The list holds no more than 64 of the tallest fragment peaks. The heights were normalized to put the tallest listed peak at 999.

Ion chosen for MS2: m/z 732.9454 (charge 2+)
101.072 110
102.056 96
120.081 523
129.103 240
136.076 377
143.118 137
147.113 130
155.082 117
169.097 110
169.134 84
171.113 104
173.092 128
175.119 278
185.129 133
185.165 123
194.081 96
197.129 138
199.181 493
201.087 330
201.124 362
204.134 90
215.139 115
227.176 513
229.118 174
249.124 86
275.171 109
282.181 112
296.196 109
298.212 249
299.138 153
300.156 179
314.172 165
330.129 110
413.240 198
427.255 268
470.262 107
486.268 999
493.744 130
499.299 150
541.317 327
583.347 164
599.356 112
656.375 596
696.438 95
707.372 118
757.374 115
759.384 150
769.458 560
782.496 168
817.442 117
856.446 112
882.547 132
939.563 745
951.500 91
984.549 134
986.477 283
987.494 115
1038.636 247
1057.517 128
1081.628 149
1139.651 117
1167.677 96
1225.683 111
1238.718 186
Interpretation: LLAEVGLIGLPNAGK
Match confidence: toss-up, 50%
Alternatives: LLAEVGIIGLPNAGK [toss-up, 50%]
Mass alone cannot separate the I and L versions.
Fragment ions (first sequence): 102.056 E immonium | 129.103 y(1)-H2O+ | 143.118 int. GL-CO | 147.113 y(1)+ | 171.113 int. GL | 173.092 int. AE-CO | 185.129 int. LA | 199.181 a(2)+ | 201.087 int. AE | 201.124 int. EV-CO | 204.134 y(2)+ | 227.176 b(2)+ | 229.118 int. EV | 275.171 y(3)+ | 298.212 b(3)+ | 300.156 int. AEV | 314.172 int. LAE | 413.240 int. LAEV | 427.255 b(4)+ | 486.268 y(5)+ | 583.347 b(6)+ | 599.356 y(6)+ | 656.375 y(7)+ | 769.458 y(8)+ | 882.547 y(9)+ | 939.563 y(10)+ | 1038.636 y(11)+ | 1167.677 y(12)+ | 1238.718 y(13)+

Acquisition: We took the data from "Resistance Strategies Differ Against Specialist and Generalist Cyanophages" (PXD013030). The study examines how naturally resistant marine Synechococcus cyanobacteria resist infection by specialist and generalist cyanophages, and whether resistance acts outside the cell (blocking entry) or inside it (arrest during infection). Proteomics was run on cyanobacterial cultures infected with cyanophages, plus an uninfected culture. The sample: organism: Synechococcus; treatment: cyanophage infection. enzyme=trypsin. These are HCD spectra acquired on Q Exactive.